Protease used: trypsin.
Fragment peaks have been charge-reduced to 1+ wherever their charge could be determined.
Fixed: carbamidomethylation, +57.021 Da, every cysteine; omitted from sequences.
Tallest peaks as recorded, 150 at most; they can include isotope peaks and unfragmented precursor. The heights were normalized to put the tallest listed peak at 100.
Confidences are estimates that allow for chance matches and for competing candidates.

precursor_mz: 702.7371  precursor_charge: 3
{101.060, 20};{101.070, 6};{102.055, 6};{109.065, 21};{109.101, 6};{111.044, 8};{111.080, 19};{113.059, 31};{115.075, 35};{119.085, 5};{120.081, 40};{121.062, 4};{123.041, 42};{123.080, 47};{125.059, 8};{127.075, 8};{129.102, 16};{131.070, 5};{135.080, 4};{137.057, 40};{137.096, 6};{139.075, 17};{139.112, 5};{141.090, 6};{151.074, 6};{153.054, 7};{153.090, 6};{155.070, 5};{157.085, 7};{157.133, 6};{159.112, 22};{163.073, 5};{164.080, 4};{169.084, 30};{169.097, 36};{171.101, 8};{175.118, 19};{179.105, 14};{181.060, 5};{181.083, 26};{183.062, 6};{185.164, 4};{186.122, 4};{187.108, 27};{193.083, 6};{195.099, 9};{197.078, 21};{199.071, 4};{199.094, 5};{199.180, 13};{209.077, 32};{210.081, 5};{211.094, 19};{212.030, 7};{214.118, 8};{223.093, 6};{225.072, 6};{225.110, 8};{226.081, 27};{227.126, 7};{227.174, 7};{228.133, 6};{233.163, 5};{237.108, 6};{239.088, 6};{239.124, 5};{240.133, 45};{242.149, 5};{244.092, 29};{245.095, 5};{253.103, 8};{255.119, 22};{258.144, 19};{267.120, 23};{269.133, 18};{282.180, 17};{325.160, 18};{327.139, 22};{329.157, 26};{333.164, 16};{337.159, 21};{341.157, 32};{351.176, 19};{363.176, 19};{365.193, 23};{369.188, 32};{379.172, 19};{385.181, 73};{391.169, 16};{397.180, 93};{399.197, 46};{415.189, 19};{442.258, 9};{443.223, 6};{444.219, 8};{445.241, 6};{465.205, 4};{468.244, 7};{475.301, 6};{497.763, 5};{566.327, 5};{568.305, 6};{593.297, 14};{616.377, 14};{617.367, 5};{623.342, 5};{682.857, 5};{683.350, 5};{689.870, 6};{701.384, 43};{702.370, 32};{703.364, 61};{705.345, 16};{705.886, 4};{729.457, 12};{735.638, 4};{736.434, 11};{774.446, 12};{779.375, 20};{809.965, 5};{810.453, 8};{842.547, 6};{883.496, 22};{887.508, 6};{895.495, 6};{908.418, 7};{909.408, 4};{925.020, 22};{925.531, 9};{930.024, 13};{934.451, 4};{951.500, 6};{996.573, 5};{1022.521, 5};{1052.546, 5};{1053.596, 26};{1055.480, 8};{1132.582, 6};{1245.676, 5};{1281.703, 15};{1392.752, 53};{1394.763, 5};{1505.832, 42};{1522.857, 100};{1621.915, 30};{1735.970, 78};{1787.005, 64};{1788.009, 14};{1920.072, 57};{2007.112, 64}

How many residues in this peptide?
It contains 20 residues.

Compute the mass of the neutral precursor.
Mass (neutral) 2105.189 Da, computed as (m/z − 1.00728) × 3.

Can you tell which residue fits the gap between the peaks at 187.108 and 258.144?
For a gap of 71.036, the match is alanine (A), with residue mass 71.037.

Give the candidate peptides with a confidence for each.
VSALNVLQDLGLFGLYKGAK
How sure: 0.99
Not ruled out: none

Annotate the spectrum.
566.327 [y5], 736.434 [y7], 883.496 [y8], 442.258 [y8^2], 996.573 [y9], 1281.703 [y12], 1522.857 [y14], 1621.915 [y15], 1735.970 [y16], 925.020 [y17^2], 1920.072 [y18], 2007.112 [y19], 187.108 [b2], 258.144 [b3], 1053.596 [b10], 129.102 [y1-H2O], 1392.752 [y13-NH3], 1505.832 [y14-NH3], 169.097 [b2-H2O], 240.133 [b3-H2O], 468.244 [b5-NH3], 159.112 [a2], 101.070 [imm(Q)], 120.081 [imm(F)]

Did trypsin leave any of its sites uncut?
The enzyme failed to cut after K17, giving a count of 1.

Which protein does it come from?
Electrogenic aspartate/glutamate antiporter SLC25A12, mitochondrial (Slc25a12, Q8BH59, Mus musculus), residues 466 to 485.